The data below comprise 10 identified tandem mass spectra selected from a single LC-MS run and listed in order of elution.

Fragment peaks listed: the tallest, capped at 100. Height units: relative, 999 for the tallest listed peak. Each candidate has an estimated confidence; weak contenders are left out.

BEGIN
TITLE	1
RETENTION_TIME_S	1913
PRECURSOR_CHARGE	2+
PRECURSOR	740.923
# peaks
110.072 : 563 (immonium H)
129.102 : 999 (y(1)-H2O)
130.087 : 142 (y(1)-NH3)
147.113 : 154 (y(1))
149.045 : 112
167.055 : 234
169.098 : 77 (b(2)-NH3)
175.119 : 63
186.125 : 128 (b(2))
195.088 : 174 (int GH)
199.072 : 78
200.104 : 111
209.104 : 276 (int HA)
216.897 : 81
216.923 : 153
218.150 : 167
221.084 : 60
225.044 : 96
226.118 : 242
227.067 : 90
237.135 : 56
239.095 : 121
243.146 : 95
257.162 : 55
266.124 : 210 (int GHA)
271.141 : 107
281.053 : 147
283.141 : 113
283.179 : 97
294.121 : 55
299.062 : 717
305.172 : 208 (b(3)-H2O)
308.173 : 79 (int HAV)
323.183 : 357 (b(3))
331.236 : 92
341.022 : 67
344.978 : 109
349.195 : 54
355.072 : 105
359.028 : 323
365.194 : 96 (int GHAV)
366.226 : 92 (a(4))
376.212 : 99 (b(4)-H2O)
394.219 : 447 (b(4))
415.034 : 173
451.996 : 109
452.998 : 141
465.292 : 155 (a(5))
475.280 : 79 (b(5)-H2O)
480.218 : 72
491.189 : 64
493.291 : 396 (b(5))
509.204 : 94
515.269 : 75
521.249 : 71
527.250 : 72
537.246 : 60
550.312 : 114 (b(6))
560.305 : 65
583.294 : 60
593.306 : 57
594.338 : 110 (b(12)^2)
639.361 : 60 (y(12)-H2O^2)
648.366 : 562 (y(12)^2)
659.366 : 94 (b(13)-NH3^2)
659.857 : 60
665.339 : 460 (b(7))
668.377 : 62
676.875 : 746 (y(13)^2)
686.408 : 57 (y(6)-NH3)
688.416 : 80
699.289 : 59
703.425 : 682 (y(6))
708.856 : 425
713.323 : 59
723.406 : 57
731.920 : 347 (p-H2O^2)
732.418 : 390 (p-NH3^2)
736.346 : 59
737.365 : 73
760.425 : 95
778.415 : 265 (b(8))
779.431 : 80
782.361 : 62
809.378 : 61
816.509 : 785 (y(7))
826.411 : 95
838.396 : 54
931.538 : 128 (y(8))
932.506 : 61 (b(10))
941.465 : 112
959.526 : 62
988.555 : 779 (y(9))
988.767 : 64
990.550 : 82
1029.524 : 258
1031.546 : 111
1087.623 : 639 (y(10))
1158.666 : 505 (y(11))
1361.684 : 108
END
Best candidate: KGHAVGDIPGVRFK
Chance of being right: 99%
Also possible: none
Modified residues: none
Formula: C67H109N21O17
Calculated mass: 1479.8310 Da
Stretches of unproven order: P9-G10, V11-R12

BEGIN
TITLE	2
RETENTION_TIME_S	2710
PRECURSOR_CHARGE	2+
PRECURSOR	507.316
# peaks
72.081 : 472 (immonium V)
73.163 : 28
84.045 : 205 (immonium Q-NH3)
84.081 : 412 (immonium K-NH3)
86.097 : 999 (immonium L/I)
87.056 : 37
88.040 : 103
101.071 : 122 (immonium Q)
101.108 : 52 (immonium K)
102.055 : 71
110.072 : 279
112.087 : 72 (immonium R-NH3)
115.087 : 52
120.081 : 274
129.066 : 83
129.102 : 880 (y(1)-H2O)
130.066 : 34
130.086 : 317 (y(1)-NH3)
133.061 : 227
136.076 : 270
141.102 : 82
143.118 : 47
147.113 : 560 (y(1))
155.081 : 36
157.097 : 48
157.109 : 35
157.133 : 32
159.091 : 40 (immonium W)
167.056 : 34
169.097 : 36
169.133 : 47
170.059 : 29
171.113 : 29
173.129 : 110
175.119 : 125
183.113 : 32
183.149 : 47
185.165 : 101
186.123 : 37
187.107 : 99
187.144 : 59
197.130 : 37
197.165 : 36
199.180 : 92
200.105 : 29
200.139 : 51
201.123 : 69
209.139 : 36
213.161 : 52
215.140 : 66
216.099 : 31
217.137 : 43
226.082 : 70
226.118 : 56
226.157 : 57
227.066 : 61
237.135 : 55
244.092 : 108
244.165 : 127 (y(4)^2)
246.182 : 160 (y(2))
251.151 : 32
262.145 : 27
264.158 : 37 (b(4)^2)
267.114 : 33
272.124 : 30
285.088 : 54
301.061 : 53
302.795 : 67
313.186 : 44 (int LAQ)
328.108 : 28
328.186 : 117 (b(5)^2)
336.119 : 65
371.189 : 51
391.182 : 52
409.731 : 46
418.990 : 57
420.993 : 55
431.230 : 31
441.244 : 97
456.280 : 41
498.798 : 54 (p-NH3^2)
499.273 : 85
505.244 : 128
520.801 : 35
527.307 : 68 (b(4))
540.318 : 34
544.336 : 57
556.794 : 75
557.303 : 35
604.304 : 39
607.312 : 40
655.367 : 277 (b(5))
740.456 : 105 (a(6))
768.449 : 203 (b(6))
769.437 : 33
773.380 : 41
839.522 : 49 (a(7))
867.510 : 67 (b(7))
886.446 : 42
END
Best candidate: RWLAQLVK
Chance of being right: 98%
Also possible: none
Modified residues: none
Formula: C48H80N14O10
Calculated mass: 1012.6182 Da
Stretches of unproven order: R1-A4

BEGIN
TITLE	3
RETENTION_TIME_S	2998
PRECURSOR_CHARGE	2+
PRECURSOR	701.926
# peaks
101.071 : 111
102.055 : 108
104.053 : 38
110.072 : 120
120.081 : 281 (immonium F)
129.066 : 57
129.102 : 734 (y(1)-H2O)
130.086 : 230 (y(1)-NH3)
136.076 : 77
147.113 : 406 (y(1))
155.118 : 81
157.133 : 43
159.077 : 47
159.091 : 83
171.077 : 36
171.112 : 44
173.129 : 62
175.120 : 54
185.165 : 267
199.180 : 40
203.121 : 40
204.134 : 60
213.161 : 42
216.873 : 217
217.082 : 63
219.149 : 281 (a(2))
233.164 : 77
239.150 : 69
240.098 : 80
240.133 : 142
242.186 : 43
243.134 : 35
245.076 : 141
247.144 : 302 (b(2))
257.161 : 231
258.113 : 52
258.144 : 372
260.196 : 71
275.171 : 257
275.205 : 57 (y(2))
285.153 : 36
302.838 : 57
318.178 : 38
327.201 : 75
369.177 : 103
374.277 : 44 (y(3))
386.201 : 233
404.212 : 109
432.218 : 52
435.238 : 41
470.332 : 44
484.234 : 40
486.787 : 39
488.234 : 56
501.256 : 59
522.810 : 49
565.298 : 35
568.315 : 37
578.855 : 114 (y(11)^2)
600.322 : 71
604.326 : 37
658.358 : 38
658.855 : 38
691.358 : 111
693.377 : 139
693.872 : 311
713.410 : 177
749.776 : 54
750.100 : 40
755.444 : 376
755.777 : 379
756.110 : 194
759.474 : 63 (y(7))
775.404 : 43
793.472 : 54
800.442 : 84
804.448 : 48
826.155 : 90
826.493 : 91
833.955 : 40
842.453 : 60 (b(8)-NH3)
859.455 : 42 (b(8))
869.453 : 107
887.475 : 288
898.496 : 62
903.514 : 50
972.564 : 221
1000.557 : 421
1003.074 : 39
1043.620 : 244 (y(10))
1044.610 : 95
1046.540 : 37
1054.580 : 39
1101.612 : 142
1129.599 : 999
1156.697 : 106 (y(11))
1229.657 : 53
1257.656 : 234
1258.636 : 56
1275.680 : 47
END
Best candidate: VFIGNLNTAVVKK
Chance of being right: 99%
Also possible: none
Modified residues: none
Formula: C65H111N17O17
Calculated mass: 1401.8344 Da
Stretches of unproven order: V1-F2, G4-L6, N7-T8, A9-V10
Probable second peptide in the scan: SAWRVISSIEQK/2 at m/z 702.39, with b(2) 159.077, y(2) 275.171, y(3) 404.212, b(4) 501.256, b(5) 600.322, y(5) 604.326, y(6) 691.358, b(6) 713.410, b(7) 800.442, y(7) 804.448, b(8) 887.475, y(8) 903.514, b(9) 1000.557, b(10) 1129.599, b(11) 1257.656

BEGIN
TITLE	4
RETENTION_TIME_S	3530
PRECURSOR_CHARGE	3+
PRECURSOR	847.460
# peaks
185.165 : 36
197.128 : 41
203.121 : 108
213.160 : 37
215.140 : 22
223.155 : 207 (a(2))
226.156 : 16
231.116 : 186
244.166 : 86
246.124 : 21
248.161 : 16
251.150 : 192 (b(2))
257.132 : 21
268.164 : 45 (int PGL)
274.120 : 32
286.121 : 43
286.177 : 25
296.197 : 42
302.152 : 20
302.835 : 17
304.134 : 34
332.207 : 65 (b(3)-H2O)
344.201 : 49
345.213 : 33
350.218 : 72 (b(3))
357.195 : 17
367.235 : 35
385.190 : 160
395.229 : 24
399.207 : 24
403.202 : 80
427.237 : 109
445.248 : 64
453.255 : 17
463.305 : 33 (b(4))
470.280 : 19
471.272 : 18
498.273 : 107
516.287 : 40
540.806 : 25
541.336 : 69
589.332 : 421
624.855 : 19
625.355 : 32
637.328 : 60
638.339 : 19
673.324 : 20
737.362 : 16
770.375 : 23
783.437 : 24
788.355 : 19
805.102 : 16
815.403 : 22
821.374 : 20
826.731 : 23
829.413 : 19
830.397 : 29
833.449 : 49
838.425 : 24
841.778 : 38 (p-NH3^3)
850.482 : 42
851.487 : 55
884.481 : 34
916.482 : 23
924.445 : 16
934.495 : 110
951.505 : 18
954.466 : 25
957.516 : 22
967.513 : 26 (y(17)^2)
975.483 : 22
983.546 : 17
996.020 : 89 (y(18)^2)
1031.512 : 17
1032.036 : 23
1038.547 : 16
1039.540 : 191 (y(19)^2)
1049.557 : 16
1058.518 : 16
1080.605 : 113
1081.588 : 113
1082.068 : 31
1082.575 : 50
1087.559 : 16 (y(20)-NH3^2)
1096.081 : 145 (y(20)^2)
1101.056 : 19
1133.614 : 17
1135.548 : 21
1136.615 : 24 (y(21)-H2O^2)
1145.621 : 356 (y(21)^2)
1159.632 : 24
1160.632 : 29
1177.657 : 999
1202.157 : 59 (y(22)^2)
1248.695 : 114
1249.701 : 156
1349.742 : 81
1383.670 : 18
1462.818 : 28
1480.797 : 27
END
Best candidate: HIVLSGGSTMYPGLPSRLERELK
Chance of being right: 90%
Also possible: none
Modified residues: none
Formula: C112H186N32O33S
Calculated mass: 2539.3581 Da
Stretches of unproven order: G7-K23

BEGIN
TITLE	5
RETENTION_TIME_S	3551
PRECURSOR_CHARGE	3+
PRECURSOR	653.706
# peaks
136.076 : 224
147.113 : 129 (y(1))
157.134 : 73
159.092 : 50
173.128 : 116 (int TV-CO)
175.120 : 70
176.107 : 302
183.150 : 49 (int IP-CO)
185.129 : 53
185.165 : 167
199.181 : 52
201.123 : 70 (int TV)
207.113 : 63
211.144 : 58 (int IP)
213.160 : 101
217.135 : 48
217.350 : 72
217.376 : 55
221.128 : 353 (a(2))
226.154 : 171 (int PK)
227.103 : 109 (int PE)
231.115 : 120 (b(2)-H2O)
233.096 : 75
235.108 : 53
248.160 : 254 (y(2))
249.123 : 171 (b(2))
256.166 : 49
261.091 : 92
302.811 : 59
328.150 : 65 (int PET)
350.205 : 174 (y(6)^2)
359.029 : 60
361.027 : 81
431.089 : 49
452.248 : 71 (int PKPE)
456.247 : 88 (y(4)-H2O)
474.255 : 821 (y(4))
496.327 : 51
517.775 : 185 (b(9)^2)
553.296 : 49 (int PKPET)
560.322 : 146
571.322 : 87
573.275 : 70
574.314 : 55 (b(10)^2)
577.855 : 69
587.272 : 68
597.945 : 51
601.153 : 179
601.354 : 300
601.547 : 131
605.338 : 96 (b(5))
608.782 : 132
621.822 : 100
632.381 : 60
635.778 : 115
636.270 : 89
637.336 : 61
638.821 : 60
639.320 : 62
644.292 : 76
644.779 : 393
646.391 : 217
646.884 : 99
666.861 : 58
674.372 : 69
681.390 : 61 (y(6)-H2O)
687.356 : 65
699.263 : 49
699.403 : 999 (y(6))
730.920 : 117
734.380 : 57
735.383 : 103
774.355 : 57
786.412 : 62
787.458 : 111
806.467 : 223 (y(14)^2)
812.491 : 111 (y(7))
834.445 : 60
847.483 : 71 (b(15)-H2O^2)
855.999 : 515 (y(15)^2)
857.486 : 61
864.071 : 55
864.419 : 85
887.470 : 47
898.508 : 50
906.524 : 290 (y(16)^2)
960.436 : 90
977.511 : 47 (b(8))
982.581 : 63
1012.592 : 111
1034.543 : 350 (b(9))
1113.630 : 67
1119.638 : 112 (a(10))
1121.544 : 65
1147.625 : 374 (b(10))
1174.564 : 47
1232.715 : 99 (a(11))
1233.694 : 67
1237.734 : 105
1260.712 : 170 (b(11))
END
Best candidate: FTVTRPFQGLIPKPETK
Chance of being right: 99%
Also possible: none
Modified residues: none
Formula: C92H147N23O24
Calculated mass: 1958.0989 Da
Stretches of unproven order: T4-R5, P6-Q8, P12-K13, P14-E15

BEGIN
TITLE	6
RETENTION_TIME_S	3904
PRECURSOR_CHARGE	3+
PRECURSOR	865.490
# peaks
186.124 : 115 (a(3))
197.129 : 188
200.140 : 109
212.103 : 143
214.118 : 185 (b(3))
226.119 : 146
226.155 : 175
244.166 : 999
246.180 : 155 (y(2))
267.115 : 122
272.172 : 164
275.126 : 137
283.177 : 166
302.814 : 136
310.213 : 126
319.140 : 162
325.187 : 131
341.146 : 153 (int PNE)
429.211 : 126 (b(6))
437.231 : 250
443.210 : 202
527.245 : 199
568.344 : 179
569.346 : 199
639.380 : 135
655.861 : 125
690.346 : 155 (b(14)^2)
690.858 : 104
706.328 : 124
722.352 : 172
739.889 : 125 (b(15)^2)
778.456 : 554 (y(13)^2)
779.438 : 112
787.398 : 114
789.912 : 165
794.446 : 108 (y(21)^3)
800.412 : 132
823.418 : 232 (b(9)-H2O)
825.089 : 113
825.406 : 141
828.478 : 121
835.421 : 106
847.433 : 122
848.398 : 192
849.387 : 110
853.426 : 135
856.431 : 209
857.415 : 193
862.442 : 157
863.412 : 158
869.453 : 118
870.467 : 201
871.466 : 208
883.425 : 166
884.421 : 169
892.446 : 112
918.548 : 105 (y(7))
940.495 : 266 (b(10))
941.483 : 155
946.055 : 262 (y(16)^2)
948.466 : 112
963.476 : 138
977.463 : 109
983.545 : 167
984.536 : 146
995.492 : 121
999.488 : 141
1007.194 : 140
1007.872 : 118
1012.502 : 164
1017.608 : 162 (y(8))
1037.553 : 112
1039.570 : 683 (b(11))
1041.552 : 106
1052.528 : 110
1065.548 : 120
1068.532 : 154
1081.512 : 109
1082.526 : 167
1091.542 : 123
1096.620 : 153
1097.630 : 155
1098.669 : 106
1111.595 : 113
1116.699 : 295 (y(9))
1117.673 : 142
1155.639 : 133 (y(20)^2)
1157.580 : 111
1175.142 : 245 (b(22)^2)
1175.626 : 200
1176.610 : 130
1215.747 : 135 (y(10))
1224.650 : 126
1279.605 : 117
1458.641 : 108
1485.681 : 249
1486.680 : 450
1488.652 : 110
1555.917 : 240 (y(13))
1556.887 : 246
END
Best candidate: GGVASGFKHVVPNEVVVQRLFQVK
Chance of being right: 90%
Also possible: none
Modified residues: none
Formula: C119H192N34O31
Calculated mass: 2593.4493 Da
Stretches of unproven order: G1-V3, S5-G6, F7-K8, H9-V10, P12-E14, Q18-Q22, V23-K24

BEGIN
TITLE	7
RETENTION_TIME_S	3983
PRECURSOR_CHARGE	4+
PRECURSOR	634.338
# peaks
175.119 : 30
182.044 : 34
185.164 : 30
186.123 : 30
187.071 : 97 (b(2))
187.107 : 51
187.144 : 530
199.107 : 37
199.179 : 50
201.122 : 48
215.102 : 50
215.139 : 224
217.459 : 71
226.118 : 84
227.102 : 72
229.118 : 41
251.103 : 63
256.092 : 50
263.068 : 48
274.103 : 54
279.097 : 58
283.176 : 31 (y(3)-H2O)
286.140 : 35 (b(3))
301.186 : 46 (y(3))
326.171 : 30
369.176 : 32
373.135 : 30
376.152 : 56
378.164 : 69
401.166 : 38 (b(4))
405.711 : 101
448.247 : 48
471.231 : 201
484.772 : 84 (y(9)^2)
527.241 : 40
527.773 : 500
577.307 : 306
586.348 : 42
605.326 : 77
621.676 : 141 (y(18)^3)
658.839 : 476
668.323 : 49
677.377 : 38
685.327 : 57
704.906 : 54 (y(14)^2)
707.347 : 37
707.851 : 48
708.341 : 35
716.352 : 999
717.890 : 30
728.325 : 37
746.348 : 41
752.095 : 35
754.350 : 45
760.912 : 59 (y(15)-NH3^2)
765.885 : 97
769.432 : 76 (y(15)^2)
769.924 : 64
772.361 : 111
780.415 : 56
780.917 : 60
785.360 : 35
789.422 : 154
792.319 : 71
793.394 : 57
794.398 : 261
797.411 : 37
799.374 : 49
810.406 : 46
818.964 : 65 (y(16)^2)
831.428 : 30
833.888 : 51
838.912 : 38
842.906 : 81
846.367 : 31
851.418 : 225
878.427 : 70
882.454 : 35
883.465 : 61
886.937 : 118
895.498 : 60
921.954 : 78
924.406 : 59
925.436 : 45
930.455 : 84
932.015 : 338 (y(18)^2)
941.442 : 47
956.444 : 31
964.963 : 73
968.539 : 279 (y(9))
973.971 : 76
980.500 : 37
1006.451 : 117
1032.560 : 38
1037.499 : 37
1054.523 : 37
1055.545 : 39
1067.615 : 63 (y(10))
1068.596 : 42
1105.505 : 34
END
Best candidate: ADVDASLPEVEGGVKVPDVDIKGPK
Chance of being right: 90%
Also possible: none
Modified residues: none
Formula: C111H184N28O39
Calculated mass: 2533.3275 Da
Stretches of unproven order: A1-D2, A5-L7, P8-E9, G12-K15, P17-K22, G23-K25

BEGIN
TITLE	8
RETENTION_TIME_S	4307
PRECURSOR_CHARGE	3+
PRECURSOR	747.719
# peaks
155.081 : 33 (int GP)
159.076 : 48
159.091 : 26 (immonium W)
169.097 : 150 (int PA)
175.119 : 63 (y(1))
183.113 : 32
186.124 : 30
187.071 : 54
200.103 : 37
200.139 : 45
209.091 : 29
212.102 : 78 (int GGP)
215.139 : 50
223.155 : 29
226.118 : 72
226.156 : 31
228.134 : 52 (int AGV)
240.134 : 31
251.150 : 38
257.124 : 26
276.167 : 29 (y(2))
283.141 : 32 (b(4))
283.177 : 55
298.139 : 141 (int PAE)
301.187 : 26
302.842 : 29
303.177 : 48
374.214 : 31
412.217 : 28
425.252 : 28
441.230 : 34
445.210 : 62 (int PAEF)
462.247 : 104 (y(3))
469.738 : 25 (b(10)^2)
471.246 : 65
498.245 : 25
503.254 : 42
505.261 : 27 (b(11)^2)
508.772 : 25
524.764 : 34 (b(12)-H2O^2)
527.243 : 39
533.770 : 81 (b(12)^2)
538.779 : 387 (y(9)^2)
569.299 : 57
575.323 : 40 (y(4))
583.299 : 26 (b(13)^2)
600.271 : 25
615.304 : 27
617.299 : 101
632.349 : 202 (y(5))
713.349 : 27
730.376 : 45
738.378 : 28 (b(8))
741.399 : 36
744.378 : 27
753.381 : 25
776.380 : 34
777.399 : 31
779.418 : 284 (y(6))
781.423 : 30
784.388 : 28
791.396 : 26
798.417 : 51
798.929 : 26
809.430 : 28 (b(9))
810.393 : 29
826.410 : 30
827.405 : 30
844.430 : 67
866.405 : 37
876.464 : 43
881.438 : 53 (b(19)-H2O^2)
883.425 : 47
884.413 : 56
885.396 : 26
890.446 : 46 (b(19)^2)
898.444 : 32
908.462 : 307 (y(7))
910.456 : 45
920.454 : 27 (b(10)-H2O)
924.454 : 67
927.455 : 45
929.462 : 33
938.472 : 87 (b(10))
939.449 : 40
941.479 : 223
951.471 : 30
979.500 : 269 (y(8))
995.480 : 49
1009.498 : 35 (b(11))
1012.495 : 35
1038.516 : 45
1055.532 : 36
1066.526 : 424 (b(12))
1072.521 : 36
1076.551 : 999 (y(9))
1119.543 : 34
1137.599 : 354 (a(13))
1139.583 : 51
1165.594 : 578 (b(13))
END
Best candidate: AGGPGLERAEAGVPAEFGIWTR
Chance of being right: 99%
Also possible: none
Modified residues: none
Formula: C100H153N29O30
Calculated mass: 2240.1338 Da
Stretches of unproven order: A1-P4, G5-R8

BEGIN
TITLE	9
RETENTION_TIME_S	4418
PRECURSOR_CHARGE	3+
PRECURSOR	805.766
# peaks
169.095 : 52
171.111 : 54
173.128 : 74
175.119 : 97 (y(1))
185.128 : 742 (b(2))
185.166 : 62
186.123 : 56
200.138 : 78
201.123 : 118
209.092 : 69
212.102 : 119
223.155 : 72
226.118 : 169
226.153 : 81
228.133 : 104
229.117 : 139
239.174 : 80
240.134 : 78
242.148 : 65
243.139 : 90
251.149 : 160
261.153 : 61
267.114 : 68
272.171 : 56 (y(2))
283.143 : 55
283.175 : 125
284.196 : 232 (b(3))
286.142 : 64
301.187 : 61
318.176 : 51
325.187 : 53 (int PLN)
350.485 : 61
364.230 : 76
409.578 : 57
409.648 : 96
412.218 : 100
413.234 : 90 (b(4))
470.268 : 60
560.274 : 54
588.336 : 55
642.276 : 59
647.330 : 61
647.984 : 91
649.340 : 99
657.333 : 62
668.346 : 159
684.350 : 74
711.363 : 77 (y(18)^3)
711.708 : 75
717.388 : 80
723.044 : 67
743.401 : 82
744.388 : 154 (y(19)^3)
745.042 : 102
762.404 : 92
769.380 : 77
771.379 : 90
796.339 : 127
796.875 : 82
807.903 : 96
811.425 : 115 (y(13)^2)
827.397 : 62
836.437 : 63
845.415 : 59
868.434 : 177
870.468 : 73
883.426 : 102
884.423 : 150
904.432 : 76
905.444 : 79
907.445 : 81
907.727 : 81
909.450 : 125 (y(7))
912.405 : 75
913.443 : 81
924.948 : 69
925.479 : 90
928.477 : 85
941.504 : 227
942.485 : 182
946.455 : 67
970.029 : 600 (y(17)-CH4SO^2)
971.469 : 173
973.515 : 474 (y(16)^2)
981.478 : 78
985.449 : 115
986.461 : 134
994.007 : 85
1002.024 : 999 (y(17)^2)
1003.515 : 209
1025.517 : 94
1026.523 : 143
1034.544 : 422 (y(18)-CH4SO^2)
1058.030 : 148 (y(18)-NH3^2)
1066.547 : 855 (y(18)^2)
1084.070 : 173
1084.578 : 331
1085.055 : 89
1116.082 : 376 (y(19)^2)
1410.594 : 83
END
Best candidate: ALVEGPLNNLRESLM(+15.99)QFSKPR
Chance of being right: 90%
Also possible: none
Modified residues: oxidation on M15
Formula: C105H175N31O32S
Calculated mass: 2414.2740 Da
Stretches of unproven order: A1-L2, P6-N8, N9-L14, M15-K19

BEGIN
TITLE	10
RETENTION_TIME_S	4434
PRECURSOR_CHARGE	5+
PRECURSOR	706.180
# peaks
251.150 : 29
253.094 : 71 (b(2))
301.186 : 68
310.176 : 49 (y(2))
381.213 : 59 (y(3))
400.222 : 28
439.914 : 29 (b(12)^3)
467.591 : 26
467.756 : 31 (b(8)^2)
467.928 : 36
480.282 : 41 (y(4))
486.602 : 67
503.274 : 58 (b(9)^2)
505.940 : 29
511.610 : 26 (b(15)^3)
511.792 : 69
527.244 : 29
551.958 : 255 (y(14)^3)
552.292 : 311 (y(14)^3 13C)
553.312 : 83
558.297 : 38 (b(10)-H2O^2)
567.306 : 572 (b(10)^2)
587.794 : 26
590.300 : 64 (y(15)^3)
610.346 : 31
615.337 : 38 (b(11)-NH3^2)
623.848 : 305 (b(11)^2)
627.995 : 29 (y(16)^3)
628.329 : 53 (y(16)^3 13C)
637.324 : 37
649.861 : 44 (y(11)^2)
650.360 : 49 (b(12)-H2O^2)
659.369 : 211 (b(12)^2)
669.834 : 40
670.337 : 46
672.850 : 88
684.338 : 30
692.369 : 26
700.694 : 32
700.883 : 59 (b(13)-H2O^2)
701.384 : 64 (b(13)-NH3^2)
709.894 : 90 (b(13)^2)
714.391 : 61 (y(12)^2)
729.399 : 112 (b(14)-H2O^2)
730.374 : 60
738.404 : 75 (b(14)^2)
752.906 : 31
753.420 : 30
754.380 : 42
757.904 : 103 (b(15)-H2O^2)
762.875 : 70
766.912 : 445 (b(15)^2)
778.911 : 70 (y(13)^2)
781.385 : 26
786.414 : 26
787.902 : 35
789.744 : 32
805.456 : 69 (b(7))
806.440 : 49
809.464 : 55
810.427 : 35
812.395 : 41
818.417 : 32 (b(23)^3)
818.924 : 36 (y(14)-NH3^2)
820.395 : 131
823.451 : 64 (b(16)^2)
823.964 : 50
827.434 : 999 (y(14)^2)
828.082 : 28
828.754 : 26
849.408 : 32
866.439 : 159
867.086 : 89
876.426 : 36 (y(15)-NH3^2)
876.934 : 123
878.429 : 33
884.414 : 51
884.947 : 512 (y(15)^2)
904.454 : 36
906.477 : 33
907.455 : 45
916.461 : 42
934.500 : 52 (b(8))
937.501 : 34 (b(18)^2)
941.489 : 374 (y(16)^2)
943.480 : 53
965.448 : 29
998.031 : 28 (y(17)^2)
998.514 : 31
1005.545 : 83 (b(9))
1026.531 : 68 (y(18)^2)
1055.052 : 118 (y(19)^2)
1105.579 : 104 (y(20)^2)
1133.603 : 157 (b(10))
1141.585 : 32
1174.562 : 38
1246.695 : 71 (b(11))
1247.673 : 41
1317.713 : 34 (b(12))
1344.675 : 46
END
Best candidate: DHGIRLLEAQIATGGIIDPEESHRLPVEVAYK
Chance of being right: 99%
Also possible: none
Modified residues: none
Formula: C156H252N44O49
Calculated mass: 3525.8580 Da
Stretches of unproven order: D1-H2, G3-L7, S22-H23, R24-E28, Y31-K32

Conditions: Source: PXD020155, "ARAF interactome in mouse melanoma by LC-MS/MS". The sample under study is from Mus musculus. The sample: strain: NRAS-mutated mouse melanoma cells; material: cultured melanoma cells; medium: HAM F-12 with 10% fetal bovine serum; extract: anti-ARAF immunoprecipitation, on-bead tryptic digest. The digesting enzyme was trypsin. MS/MS on Q Exactive HF-X, fragmentation by HCD.